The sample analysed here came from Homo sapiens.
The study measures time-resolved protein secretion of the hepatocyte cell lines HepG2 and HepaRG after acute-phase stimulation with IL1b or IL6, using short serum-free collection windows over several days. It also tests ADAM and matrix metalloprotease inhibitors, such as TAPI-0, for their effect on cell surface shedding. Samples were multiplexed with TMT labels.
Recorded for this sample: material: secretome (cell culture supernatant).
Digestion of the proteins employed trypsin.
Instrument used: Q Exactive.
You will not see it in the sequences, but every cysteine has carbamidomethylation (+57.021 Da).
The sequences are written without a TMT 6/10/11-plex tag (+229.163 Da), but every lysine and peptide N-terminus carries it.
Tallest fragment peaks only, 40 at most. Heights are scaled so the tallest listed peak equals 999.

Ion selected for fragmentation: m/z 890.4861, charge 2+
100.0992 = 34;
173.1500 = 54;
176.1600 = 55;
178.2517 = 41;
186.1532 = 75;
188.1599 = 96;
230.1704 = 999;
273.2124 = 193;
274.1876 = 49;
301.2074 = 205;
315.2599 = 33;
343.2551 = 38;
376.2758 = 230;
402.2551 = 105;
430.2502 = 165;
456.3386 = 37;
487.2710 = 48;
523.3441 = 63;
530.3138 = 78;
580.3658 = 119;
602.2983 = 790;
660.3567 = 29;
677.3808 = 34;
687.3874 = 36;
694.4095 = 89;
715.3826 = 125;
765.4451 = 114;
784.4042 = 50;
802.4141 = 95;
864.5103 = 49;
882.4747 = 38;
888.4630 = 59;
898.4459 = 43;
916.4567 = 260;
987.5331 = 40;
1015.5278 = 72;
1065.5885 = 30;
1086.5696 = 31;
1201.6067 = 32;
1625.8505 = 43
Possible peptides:
  AEGDISNVANGFK: near certain, 99%
Modified residues: only the fixed ones; Formula: C72[13C]8H128N18[15N]2O25; Calculated monoisotopic mass: 1778.9569 Da; Cleavages seen: 12 of 12; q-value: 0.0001; Protein: Ataxin-10 (ATXN10, Q9UBB4); Order taken from the database: none
Fragment ions:
m/z 230.17: cleaved tag
m/z 273.21: a1
m/z 301.21: b1
m/z 376.28: y1
m/z 402.26: a2
m/z 430.25: b2
m/z 487.27: b3
m/z 523.34: y2
m/z 580.37: y3
m/z 602.30: b4
m/z 677.38: y4-NH3
m/z 687.39: a5
m/z 694.41: y4
m/z 715.38: b5
m/z 765.45: y5
m/z 784.40: b6-H2O
m/z 802.41: b6
m/z 864.51: y6
m/z 888.46: a7
m/z 898.45: b7-H2O
m/z 916.46: b7
m/z 987.53: a8
m/z 1015.53: b8
m/z 1065.59: y8
m/z 1086.57: b9